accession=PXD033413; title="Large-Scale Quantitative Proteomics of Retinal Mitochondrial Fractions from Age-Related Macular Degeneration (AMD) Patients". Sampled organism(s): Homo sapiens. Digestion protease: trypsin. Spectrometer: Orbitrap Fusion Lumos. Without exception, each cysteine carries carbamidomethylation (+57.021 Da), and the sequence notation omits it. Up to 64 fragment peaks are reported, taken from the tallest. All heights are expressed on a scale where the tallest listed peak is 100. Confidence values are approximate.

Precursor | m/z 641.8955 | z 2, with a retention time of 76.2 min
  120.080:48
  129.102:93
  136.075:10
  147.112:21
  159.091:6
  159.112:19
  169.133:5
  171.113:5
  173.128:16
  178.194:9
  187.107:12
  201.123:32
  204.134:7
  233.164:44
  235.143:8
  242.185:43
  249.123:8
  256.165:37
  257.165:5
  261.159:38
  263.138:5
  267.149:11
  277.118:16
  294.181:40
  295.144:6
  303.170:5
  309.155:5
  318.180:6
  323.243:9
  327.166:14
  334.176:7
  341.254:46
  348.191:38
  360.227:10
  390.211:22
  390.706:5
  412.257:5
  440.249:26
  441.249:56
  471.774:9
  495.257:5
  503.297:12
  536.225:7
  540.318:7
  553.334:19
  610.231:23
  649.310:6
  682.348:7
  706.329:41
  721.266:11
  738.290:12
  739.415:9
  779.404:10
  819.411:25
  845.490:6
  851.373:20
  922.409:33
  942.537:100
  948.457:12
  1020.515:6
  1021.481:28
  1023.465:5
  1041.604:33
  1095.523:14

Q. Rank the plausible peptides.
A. IKVPTQIIWGK
Match confidence: near certain, 99%

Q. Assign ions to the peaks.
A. 147.112 -> y(1); 204.134 -> y(2); 390.211 -> y(3); 503.297 -> y(4); 845.490 -> y(7); 942.537 -> y(8); 471.774 -> y(8)(2+); 1041.604 -> y(9); 242.185 -> b(2); 341.254 -> b(3); 129.102 -> y(1)-H2O; 187.107 -> y(2)-NH3; 323.243 -> b(3)-H2O; 309.155 -> PTQ-H2O internal; 327.166 -> PTQ internal; 440.249 -> PTQI internal; 553.334 -> PTQII internal; 739.415 -> PTQIIW internal; 159.091 -> W immonium
Likely co-fragmented peptide: LFVALQGCMDK, charge 2, m/z 641.32; its peaks: 261.159 -> b(2); 360.227 -> b(3); 610.231 -> y(5); 738.290 -> y(6); 851.373 -> y(7); 922.409 -> y(8); 1021.481 -> y(9)